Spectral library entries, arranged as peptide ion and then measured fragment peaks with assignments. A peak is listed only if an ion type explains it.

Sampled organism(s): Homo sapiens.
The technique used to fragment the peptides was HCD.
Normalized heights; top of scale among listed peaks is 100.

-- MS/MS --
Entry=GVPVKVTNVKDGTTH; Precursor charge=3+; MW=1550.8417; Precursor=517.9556
#mass/charge,int,ion
101.108,2,imm(K)
110.071,19,imm(H)
129.102,100,a2
156.077,31,y1
157.097,9,b2
169.133,24,internal VP-CO
197.128,11,internal VP
201.123,3,internal VT
228.170,5,internal VK
239.113,3,y2-H2O
257.124,5,y2
315.167,2,internal VTN
325.224,6,internal PVK
415.193,5,y4
424.291,7,internal VPVK
465.924,60,y13^3
486.742,6,y9^2
530.220,12,y5
536.274,10,y10^2
591.317,4,y11-H2O^2
591.818,4,y11-H2O^2 M+1
600.323,40,y11^2
639.380,2,internal PVKVTN
649.859,13,y12^2
658.315,9,y6
689.382,4,y13-H2O^2
698.383,19,y13^2
757.388,4,y7
871.429,5,y8
972.472,14,y9
1071.548,9,y10
Confidence: very high

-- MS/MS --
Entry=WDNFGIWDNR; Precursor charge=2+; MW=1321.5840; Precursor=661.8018
#mass/charge,int,ion
120.082,35,imm(F)
159.092,100,imm(W)
175.120,16,y1
262.119,9,internal NF
272.136,8,y2-NH3
289.163,64,y2
302.114,32,b2
590.273,45,y4
703.354,10,y5
760.370,76,y6
907.446,17,y7
1021.489,50,y8
1136.517,44,y9
Confidence: very high

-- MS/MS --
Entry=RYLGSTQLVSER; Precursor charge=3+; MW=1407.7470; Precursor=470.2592
#mass/charge,int,ion
157.109,3,y1-H2O
158.093,6,y1-NH3
171.078,2,internal ST-H2O
175.120,33,y1
189.088,3,internal ST
212.104,4,internal TQ-H2O
217.083,6,internal SE
230.115,4,internal TQ
287.137,3,y2-NH3
303.147,3,b2-NH3
304.163,6,y2
320.173,10,b2
357.202,4,y6-H2O^2
374.169,7,y3-NH3
391.196,56,y3
405.263,7,a3
433.259,15,b3
472.255,5,y4-H2O
490.269,100,y4
549.318,5,a5
559.302,23,b5-H2O
577.313,16,b5
603.350,53,y5
650.366,6,a6
660.351,15,b6-H2O
678.362,11,b6
714.383,12,y6-NH3
731.408,7,y6
778.425,8,a7
788.408,2,b7-H2O
806.420,28,b7
891.510,5,a8
919.504,6,b8
Confidence: very high